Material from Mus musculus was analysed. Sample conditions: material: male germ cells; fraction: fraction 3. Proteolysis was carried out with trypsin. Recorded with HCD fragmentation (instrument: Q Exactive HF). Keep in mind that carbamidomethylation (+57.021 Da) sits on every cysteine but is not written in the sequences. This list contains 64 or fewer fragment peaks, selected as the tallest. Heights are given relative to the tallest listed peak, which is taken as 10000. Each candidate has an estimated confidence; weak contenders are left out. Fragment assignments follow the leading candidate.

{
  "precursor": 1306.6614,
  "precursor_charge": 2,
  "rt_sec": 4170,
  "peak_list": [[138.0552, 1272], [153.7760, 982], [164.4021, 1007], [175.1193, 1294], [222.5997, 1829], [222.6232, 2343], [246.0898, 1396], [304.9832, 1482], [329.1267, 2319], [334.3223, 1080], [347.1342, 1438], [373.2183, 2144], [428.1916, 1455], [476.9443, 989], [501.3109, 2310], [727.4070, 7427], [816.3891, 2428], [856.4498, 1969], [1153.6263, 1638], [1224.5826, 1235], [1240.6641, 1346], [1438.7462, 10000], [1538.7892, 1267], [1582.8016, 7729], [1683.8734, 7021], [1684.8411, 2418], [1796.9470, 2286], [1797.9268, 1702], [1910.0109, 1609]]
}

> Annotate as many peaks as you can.
| m/z | ion |
|---|---|
| 175.1193 | y1 |
| 246.0898 | b2 |
| 329.1267 | b3-H2O |
| 347.1342 | b3 |
| 373.2183 | y3 |
| 428.1916 | b4-H2O |
| 501.3109 | y4 |
| 727.4070 | y6 |
| 816.3891 | b7 |
| 856.4498 | y7 |
| 1153.6263 | y10 |
| 1240.6641 | y11 |
| 1438.7462 | y13 |
| 1582.8016 | y15 |
| 1683.8734 | y16 |
| 1796.9470 | y17 |
| 1910.0109 | y18 |

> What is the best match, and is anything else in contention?
NMTVEQLLTGSPTSPTVEPEKPTR, 0.99

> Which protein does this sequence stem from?
(E3-independent) E2 ubiquitin-conjugating enzyme UBE2O (Ube2o, Q6ZPJ3), residues 823 to 846.

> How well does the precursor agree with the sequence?
The theoretical m/z is 1306.6654, which gives an error of -3.1 ppm.

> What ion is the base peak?
m/z 1438.7462 is labelled y13, which refers to the last 13 residues (PTSPTVEPEKPTR), charge 1+.

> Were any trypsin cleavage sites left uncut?
None were missed.